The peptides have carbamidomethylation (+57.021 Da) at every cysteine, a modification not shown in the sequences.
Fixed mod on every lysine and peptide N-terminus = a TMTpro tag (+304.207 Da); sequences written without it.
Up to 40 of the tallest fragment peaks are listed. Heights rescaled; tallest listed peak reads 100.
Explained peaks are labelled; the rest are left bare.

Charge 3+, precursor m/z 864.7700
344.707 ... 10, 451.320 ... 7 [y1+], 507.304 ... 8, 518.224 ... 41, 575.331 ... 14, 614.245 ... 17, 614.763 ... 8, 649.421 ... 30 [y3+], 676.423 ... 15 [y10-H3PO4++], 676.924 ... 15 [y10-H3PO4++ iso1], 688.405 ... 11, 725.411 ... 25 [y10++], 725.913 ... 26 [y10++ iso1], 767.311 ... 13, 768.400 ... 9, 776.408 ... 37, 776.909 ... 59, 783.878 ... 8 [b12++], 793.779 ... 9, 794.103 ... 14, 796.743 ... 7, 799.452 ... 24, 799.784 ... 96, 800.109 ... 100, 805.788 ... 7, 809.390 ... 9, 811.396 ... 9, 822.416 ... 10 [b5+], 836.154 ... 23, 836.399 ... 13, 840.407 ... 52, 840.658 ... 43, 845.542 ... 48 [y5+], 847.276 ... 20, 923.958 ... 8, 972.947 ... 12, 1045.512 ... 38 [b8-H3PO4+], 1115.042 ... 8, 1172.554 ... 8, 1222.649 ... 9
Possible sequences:
* ETESAPGS(+79.97)PRAVT(+79.97)PVPTK, probability 0.85
Precursor error: -0.5 ppm
Explained intensity: 24%
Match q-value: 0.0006
Organism: Mus musculus
Stretches of unproven order: E1-A5, P6-S8, P9-V12, P14-V15, P16-T17

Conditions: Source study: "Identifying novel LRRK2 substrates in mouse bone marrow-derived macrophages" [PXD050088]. The specimen is from Mus musculus. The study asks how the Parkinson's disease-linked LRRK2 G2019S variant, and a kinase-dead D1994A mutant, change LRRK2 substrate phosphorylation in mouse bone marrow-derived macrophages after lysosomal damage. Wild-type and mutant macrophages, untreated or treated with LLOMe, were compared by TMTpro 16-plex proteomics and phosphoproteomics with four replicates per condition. Digest: trypsin. MS2 spectra: CID, acquired on Orbitrap Eclipse.